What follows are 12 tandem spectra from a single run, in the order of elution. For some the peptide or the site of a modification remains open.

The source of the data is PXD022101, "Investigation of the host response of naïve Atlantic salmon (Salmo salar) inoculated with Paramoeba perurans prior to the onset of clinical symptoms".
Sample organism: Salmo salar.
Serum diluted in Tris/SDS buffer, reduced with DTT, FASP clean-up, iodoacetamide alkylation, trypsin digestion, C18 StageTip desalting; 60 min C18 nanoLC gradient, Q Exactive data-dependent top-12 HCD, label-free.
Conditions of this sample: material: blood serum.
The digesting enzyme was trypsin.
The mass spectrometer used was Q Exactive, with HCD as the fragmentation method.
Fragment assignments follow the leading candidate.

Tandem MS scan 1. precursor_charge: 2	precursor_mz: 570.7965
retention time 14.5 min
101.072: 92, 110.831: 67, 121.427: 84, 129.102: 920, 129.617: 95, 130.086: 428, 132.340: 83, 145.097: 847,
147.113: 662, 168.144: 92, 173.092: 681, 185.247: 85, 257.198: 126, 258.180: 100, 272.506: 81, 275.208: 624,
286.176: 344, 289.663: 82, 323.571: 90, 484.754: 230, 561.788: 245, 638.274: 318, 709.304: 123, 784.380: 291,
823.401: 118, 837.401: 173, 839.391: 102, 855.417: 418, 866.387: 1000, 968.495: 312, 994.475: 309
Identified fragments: y1 = 147.113, y2 = 275.208, y7 = 784.380, y8 = 855.417, y9 = 968.495, y9 2+ = 484.754, b2 = 173.092, b3 = 286.176, b7 = 638.274, b9 = 866.387, b10 = 994.475, y1-H2O = 129.102, y1-NH3 = 130.086, y2-H2O = 257.198, y8-H2O = 837.401, a2 = 145.097, a3 = 258.180, precursor-H2O 2+ = 561.788
Candidates:
- TALAGSDIDKK + a sodium ion in place of a proton (+21.982 Da) (site open) (90%)
Precursor neutral mass: 1139.578 Da

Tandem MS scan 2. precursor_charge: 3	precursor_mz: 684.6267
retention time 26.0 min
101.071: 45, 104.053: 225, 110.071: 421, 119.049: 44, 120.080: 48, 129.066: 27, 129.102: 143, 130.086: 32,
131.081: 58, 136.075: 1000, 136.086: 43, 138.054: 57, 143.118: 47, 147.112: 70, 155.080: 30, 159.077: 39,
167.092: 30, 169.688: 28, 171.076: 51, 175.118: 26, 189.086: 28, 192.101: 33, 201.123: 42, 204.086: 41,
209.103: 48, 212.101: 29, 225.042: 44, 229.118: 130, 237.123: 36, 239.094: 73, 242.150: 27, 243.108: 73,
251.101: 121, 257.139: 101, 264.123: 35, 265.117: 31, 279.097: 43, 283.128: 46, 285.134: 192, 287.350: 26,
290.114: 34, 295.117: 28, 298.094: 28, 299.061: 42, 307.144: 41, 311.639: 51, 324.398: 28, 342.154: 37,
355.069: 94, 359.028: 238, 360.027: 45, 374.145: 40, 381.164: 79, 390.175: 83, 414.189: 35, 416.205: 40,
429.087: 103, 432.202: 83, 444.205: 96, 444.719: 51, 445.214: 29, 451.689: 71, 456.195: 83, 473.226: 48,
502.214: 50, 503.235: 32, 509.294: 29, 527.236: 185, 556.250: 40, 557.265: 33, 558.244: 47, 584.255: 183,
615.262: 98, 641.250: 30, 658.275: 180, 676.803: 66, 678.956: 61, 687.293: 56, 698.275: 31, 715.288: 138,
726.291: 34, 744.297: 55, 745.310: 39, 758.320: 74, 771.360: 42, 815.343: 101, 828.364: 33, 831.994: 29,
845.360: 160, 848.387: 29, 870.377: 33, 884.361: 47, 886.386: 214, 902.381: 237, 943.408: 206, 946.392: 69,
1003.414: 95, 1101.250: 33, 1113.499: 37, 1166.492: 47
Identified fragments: y1 = 147.112, y2 = 307.144, y3 = 444.205, y4 = 558.244, y5 = 744.297, y6 = 815.343, y7 = 902.381, y7 2+ = 451.689, y8 = 1003.414, y8 2+ = 502.214, y9 = 1166.492, y10 2+ = 641.250, y14 2+ = 884.361, b2 = 285.134, b4 = 527.236, b4 2+ = 264.123, b5 = 658.275, b6 = 771.360, b7 = 886.386, y1-H2O = 129.102, y1-NH3 = 130.086, y2-NH3 = 290.114, y5-H2O = 726.291, b3-H2O = 381.164, a2 = 257.139, precursor-NH3 3+ = 678.956, int(SA-CO) = 131.081, int(SA) = 159.077, int(TS-H2O) = 171.076, int(TS) = 189.086, int(LD-CO) = 201.123, int(LD) = 229.118, int(YT-CO) = 237.123, int(NQ) = 243.108, int(DY-CO) = 251.101, int(YT) = 265.117, int(DY) = 279.097, int(HC[+57.0215]) = 298.094, int(NQM) = 374.145, int(FNQ) = 390.175, Q immonium = 101.071, M immonium = 104.053, H immonium = 110.071, F immonium = 120.080, Y immonium = 136.075
Candidates:
- HFNQMLDYTSAE[+57.0215]NHC[+57.0215]K (45%)
- HFNQMLDYTSAENH[+57.0215]C[+57.0215]K (25%)
Positional isomers that this scan does not fully resolve.
Precursor neutral mass: 2050.858 Da

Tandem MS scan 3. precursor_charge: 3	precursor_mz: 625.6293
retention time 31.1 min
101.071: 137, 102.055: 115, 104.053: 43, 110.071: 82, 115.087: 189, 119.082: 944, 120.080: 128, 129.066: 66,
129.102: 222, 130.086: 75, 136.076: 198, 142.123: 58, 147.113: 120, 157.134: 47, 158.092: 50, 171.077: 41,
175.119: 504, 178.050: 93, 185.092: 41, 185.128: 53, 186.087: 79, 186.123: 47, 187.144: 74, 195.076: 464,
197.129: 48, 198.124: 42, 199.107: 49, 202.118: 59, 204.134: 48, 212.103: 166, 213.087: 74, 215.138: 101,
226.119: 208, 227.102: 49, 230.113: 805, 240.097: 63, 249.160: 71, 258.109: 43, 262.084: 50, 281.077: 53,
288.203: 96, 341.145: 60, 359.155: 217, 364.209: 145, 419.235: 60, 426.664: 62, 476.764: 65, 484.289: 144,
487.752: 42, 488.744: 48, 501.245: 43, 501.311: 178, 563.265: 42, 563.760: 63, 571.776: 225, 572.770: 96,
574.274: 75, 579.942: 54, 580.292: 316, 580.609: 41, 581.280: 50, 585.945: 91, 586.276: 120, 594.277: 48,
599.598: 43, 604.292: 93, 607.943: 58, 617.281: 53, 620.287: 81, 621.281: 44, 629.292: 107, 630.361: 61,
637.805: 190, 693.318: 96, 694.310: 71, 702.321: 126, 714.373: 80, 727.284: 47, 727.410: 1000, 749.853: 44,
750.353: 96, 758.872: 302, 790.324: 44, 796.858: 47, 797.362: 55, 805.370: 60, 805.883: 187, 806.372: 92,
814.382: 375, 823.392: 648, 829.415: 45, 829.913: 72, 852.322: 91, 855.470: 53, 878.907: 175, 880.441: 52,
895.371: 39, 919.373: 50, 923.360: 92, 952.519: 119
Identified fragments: y1 = 175.119, y2 = 288.203, y4 = 501.311, y5 = 630.361, y6 = 727.410, y6 2+ = 364.209, y7 = 855.470, y8 = 952.519, y8 2+ = 476.764, y11 2+ = 637.805, y12 2+ = 702.321, y13 2+ = 758.872, y14 2+ = 823.392, b2 = 230.113, b3 = 359.155, b8 = 923.360, y1-NH3 = 158.092, y4-NH3 = 484.289, y7-H2O 2+ = 419.235, y11-NH3 2+ = 629.292, y12-H2O 2+ = 693.318, y13-NH3 2+ = 750.353, y14-H2O 2+ = 814.382, y15-NH3 2+ = 878.907, b2-H2O = 212.103, b2-NH3 = 213.087, b3-H2O = 341.145, a2 = 202.118, a8 = 895.371, int(NA) = 186.087, int(PQ-CO) = 198.124, int(PE-CO) = 199.107, int(PQ) = 226.119, int(PE) = 227.102, int(QE-H2O) = 240.097, int(QE) = 258.109, Q immonium = 101.071, E immonium = 102.055
Candidates:
- TQELEDNAPQPENVLR with a sodium ion in place of a proton (+21.982 Da); the site is not settled (90%)
Precursor neutral mass: 1873.866 Da

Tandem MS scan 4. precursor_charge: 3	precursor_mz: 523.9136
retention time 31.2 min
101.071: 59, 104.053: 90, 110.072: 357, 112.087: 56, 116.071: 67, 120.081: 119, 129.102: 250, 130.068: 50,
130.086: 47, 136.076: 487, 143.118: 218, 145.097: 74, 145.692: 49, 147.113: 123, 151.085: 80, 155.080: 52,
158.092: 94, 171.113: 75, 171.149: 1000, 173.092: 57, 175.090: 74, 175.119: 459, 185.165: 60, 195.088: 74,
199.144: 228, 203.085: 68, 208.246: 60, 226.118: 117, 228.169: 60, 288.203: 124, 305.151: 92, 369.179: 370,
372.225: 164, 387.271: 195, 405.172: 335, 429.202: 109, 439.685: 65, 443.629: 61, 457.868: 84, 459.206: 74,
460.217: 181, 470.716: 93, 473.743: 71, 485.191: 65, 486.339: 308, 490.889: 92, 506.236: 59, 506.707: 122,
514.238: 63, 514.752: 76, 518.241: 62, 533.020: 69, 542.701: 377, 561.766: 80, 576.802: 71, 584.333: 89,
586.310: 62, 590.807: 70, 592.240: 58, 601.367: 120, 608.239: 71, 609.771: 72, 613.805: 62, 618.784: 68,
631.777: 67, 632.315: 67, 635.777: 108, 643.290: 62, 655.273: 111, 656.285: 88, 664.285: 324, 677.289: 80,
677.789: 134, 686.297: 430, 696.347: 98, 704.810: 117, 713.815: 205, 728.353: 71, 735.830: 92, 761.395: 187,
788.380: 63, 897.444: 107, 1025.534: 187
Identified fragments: y1 = 175.119, y2 = 288.203, y3 = 387.271, y4 = 486.339, y5 = 601.367, y6 = 761.395, y11 2+ = 635.777, y12 2+ = 686.297, y12 3+ = 457.868, y13 2+ = 735.830, y13 3+ = 490.889, b2 = 199.144, y1-NH3 = 158.092, y12-H2O 2+ = 677.289, y12-NH3 2+ = 677.789, a2 = 171.149, precursor-NH3 3+ = 518.241, R-NH3 immonium = 112.087
Candidates:
- VVTAVEGDC[+57.0215]DVVLR, carrying a calcium ion in place of two protons (+37.947 Da) at an undetermined site (90%)
Precursor neutral mass: 1568.719 Da

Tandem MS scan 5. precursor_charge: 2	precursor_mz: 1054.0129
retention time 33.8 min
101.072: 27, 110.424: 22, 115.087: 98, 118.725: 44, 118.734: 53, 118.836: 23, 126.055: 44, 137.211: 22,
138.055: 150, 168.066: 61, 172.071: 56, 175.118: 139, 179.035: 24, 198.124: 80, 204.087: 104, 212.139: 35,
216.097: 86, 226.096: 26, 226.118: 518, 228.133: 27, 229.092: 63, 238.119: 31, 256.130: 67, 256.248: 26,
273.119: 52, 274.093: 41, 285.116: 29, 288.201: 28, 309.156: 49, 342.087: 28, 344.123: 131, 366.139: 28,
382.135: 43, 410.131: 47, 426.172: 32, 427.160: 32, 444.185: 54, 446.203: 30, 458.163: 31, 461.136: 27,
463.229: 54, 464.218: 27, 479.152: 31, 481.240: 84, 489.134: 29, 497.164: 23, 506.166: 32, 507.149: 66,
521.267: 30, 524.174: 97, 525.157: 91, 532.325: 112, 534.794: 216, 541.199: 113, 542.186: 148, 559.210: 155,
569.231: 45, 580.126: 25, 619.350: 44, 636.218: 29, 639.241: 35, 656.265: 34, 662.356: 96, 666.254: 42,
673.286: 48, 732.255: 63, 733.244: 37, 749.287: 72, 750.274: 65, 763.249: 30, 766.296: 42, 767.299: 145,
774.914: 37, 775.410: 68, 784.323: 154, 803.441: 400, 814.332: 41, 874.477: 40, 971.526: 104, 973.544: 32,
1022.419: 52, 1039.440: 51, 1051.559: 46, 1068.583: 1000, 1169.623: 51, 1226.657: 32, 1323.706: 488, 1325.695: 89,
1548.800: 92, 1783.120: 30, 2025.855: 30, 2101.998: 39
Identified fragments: y1 = 175.118, y2 = 288.201, y4 = 532.325, y5 = 619.350, y7 = 803.441, y8 = 874.477, y9 = 971.526, y10 = 1068.583, y10 2+ = 534.794, y11 = 1169.623, y12 = 1226.657, y13 = 1323.706, y13 2+ = 662.356, y15 = 1548.800, y15 2+ = 774.914, b2 = 216.097, b3 = 273.119, b5 = 444.185, b6 = 559.210, b7 = 656.265, b8 = 784.323, b11 = 1039.440, y10-NH3 = 1051.559, b5-H2O = 426.172, b5-NH3 = 427.160, b6-H2O = 541.199, b6-NH3 = 542.186, b7-NH3 = 639.241, b8-NH3 = 767.299, b11-NH3 = 1022.419, int(NG) = 172.071, int(PQ-CO) = 198.124, int(PQ) = 226.118, int(NGG) = 229.092, int(PGT-H2O) = 238.119, int(PGT) = 256.130, int(GGNN[+0.9840]) = 344.123, int(PQPGT) = 481.240, Q immonium = 101.072, y15 2+ isotope = 775.410
Candidates:
- TNGGNN[+0.9840]PQPGTPPAPSSPFLR (95%)
Elemental formula: C91H139N27O31; Calculated monoisotopic mass: 2106.0130 Da; Intensity explained: 69%; Precursor neutral mass: 2106.011 Da

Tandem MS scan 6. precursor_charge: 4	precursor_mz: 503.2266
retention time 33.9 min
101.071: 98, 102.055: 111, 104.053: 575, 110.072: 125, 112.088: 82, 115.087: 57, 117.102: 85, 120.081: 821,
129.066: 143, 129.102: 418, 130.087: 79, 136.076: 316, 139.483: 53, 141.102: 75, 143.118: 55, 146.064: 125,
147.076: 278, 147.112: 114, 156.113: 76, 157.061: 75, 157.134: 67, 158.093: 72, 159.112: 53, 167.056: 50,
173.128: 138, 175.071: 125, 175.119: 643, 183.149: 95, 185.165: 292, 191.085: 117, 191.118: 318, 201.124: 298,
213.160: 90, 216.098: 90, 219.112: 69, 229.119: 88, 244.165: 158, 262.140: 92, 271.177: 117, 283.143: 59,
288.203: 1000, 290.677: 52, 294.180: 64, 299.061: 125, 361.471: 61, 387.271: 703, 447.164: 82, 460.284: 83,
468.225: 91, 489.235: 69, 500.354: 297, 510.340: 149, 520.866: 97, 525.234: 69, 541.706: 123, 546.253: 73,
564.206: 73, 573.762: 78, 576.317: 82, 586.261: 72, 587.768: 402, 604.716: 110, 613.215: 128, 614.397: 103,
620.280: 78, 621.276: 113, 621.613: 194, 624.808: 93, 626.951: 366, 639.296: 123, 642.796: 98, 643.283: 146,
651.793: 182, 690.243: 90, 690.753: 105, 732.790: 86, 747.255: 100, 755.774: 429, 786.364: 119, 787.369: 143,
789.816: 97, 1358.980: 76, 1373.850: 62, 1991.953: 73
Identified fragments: y1 = 175.119, y2 = 288.203, y3 = 387.271, y4 = 500.354, y5 = 614.397, y16 3+ = 626.951, b10 2+ = 613.215, b13 2+ = 755.774, y1-NH3 = 158.093, y2-NH3 = 271.177, b12-NH3 2+ = 690.243, b13-NH3 2+ = 747.255, a2 = 191.085, Q immonium = 101.071, M immonium = 104.053, H immonium = 110.072, R-NH3 immonium = 112.088
Candidates:
- MSQLEQMSHDNGNLVLR plus a calcium ion in place of two protons (+37.947 Da), site not determined (40%)
Precursor neutral mass: 2008.877 Da

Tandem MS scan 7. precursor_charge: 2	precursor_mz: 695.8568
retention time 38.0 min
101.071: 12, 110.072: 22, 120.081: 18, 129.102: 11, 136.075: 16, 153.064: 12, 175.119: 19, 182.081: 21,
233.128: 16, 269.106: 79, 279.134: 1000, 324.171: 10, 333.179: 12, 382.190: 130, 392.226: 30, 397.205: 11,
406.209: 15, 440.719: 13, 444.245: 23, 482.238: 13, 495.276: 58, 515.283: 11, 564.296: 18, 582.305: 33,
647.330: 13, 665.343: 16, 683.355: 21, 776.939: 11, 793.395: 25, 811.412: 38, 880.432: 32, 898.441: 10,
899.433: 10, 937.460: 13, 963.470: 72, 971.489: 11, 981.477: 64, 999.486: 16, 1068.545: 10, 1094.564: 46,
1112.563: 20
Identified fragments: y1 = 182.081, y2 = 279.134, b2 = 269.106, b3 = 382.190, b4 = 495.276, b5 = 582.305, b6 = 683.355, b7 = 811.412, b7 2+ = 406.209, b8 = 898.441, b9 = 999.486, b5-H2O = 564.296, b6-H2O = 665.343, b6-H2O 2+ = 333.179, b7-H2O = 793.395, b7-H2O 2+ = 397.205, b8-H2O = 880.432, b8-H2O 2+ = 440.719, b9-H2O = 981.477, b10-H2O = 1094.564, Q immonium = 101.071, H immonium = 110.072, Y immonium = 136.075
Candidates:
- MHLLSTQSTIPY (99%)
Elemental formula: C62H99N15O19S; Calculated monoisotopic mass: 1389.6962 Da; Intensity explained: 84%; Precursor neutral mass: 1389.699 Da

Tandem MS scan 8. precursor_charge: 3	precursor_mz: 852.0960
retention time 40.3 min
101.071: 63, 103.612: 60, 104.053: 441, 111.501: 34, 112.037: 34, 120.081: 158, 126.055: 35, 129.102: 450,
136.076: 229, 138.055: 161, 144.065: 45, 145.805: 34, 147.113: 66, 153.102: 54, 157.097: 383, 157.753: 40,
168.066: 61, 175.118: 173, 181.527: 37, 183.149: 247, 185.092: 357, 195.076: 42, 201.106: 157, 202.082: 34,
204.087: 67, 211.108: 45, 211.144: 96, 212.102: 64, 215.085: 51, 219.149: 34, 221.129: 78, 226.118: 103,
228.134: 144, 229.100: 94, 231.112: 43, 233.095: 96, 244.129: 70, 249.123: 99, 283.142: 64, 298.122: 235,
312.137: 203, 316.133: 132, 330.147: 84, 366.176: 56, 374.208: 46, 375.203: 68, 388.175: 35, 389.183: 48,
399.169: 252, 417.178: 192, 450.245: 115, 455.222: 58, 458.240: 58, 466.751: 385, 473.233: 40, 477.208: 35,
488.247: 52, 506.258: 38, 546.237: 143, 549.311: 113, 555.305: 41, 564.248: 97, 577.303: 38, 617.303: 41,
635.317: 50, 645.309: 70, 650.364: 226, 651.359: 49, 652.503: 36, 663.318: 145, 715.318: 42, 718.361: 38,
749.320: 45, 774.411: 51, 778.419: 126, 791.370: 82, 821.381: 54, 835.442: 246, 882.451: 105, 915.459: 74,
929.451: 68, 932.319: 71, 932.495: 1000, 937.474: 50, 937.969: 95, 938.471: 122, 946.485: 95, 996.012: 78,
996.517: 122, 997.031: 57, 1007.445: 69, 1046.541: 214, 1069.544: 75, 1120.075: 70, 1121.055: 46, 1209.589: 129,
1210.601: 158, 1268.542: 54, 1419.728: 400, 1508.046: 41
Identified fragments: y1 = 175.118, y3 = 450.245, y4 = 549.311, y5 = 650.364, y6 = 778.419, y7 = 835.442, y8 = 932.495, y8 2+ = 466.751, y9 = 1046.541, y10 = 1209.589, y12 = 1419.728, y13 2+ = 774.411, y15 2+ = 882.451, y16 2+ = 946.485, y17 2+ = 996.012, y18 2+ = 1069.544, y19 2+ = 1120.075, b2 = 185.092, b3 = 316.133, b4 = 417.178, b5 = 564.248, b6 = 663.318, b7 = 791.370, b9 = 1007.445, y8-NH3 = 915.459, y8-NH3 2+ = 458.240, y16-H2O 2+ = 937.474, y16-NH3 2+ = 937.969, b3-H2O = 298.122, b4-H2O = 399.169, b5-H2O = 546.237, b6-H2O = 645.309, a2 = 157.097, a4 = 389.183, a6 = 635.317, int(PI-CO) = 183.149, int(PM-CO) = 201.106, int(PI) = 211.144, int(NP) = 212.102, int(MT-H2O) = 215.085, int(TF-CO) = 221.129, int(VQ) = 228.134, int(PM) = 229.100, int(TF-H2O) = 231.112, int(MT) = 233.095, int(DK) = 244.129, int(TF) = 249.123, int(PGQ) = 283.142, int(PMT-H2O) = 312.137, int(PMT) = 330.147, int(PIY) = 374.208, int(FVQ) = 375.203, int(QTDK) = 473.233, int(PIYN) = 488.247, Q immonium = 101.071, M immonium = 104.053, F immonium = 120.081, Y immonium = 136.076, y16-NH3 2+ isotope = 938.471, y17 2+ isotope = 996.517, y10 isotope = 1210.601
Candidates:
- SPMTFVQTDKPIYNPGQTVQFR (99%)
Elemental formula: C115H176N30O34S; Calculated monoisotopic mass: 2553.2686 Da; Intensity explained: 79%; Precursor neutral mass: 2553.266 Da

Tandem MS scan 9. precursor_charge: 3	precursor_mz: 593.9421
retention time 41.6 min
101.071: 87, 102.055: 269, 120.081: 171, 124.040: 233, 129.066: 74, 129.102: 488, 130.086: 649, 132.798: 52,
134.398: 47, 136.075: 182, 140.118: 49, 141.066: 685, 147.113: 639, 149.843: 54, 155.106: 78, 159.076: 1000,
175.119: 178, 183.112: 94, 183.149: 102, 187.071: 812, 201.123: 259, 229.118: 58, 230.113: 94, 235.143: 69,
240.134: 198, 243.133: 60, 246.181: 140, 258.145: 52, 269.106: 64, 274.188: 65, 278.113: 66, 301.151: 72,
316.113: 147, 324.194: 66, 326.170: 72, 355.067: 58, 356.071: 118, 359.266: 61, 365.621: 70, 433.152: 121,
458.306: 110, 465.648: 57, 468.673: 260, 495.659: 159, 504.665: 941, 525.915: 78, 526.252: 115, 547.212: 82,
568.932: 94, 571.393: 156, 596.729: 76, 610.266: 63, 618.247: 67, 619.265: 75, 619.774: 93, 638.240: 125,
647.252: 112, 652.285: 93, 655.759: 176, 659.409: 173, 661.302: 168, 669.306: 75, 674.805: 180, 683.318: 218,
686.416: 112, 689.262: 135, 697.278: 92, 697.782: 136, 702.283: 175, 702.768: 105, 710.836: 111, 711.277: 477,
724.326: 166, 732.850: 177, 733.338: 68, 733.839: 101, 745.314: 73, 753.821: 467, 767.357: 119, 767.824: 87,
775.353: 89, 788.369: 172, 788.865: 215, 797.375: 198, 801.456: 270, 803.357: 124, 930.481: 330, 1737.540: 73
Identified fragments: y1 = 147.113, y2 = 246.181, y3 = 359.266, y6 = 659.409, y11 2+ = 683.318, y12 2+ = 732.850, y13 2+ = 797.375, b2 = 187.071, b3 = 316.113, y1-H2O = 129.102, y1-NH3 = 130.086, y11-NH3 2+ = 674.805, y13-H2O 2+ = 788.369, y13-NH3 2+ = 788.865, a2 = 159.076, int(ATQ) = 301.151, Q immonium = 101.071, E immonium = 102.055, Y immonium = 136.075
Candidates:
- GEEVYNYDIATQLVK + a calcium ion in place of two protons (+37.947 Da) (site open) (90%)
Precursor neutral mass: 1778.804 Da

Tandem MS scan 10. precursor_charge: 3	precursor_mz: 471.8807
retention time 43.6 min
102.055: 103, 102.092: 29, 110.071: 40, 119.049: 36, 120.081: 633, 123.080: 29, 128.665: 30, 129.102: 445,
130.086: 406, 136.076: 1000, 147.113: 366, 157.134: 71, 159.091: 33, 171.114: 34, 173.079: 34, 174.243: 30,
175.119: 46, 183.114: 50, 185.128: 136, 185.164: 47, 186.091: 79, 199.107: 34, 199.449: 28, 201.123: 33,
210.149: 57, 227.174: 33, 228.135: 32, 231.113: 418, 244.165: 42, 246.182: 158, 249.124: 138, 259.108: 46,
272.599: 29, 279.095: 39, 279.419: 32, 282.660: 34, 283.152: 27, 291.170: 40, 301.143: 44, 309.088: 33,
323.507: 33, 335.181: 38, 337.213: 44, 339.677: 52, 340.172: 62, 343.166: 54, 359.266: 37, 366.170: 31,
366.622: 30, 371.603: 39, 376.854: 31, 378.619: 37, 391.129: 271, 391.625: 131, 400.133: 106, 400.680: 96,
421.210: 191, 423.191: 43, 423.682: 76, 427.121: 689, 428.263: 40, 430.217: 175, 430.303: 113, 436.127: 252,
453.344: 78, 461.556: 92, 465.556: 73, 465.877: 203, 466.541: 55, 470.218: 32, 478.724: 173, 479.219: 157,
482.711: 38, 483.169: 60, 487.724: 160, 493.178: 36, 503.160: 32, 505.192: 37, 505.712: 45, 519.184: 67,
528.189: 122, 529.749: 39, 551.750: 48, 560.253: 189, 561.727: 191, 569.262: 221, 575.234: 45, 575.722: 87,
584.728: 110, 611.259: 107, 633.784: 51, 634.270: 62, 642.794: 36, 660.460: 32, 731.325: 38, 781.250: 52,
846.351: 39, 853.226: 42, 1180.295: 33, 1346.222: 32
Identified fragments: y1 = 147.113, y2 = 246.182, y3 = 359.266, y4 = 430.303, y7 2+ = 430.217, y8 2+ = 487.724, y9 2+ = 569.262, y10 2+ = 642.794, y1-H2O = 129.102, y1-NH3 = 130.086, y6-H2O 2+ = 339.677, y6-NH3 2+ = 340.172, y7-H2O 2+ = 421.210, y8-H2O 2+ = 478.724, y8-NH3 2+ = 479.219, y9-H2O 2+ = 560.253, y10-H2O 2+ = 633.784, b2-H2O = 259.108, a1 = 102.055, a2 = 249.124, precursor-H2O 3+ = 465.877, int(IA-CO) = 157.134, int(IA) = 185.128, int(YD) = 279.095, F immonium = 120.081, Y immonium = 136.076
Candidates:
- EFYDYDIALVK + a calcium ion in place of two protons (+37.947 Da) (site open) (90%)
Precursor neutral mass: 1412.620 Da

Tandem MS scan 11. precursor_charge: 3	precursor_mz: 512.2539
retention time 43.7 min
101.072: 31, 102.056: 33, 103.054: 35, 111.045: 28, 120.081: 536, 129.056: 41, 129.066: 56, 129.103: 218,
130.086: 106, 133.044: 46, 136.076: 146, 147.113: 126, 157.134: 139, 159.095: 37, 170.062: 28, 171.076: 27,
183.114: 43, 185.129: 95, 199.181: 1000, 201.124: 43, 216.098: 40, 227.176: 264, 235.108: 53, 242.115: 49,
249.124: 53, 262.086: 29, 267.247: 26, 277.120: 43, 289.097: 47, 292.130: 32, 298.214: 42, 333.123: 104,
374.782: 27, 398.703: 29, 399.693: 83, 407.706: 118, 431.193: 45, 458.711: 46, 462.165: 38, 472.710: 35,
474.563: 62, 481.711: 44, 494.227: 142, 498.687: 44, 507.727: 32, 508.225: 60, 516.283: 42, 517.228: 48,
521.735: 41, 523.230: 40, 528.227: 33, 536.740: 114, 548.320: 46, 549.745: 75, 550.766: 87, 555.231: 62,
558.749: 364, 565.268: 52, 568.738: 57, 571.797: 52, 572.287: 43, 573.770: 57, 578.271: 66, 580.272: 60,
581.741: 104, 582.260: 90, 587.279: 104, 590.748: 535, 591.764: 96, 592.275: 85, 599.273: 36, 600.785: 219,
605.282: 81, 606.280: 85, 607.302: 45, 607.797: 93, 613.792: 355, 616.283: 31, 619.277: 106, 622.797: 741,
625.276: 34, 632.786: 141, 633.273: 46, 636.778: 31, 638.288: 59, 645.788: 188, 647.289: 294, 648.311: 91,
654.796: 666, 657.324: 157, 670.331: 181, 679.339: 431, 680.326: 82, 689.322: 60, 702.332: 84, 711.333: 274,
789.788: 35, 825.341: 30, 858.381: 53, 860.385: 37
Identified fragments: no ion series assigned
Candidates: no confident match
Precursor neutral mass: 1533.740 Da

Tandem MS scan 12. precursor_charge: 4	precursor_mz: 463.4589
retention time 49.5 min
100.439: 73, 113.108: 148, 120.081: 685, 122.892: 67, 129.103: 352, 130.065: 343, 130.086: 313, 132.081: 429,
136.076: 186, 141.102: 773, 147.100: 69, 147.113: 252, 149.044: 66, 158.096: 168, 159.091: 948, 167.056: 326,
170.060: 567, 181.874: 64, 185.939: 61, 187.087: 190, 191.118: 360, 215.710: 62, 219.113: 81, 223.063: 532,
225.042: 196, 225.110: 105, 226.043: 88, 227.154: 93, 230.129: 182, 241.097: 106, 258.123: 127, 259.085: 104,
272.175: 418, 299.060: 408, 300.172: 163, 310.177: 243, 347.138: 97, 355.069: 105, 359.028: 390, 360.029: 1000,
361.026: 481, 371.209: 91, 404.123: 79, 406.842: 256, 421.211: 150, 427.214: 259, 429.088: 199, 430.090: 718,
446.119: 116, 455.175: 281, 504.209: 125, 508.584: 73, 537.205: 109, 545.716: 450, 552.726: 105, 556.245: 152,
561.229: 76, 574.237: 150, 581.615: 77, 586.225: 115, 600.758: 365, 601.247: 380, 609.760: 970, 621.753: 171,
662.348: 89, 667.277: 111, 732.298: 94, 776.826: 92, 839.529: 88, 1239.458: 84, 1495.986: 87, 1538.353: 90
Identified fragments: y1 = 147.113, y2 = 310.177, y8 2+ = 504.209, y9 2+ = 561.229, y10 2+ = 609.760, y11 2+ = 667.277, b2 = 300.172, b3 = 371.209, y1-H2O = 129.103, y1-NH3 = 130.086, y9-NH3 2+ = 552.726, y10-H2O 2+ = 600.758, y10-NH3 2+ = 601.247, y12-NH3 2+ = 732.298, a2 = 272.175, F immonium = 120.081, Y immonium = 136.076, W immonium = 159.091
Candidates:
- IWAFDPNSGLC[+57.0215]LEYK plus a potassium ion in place of a proton (+37.956 Da), site not determined (90%)
Precursor neutral mass: 1849.806 Da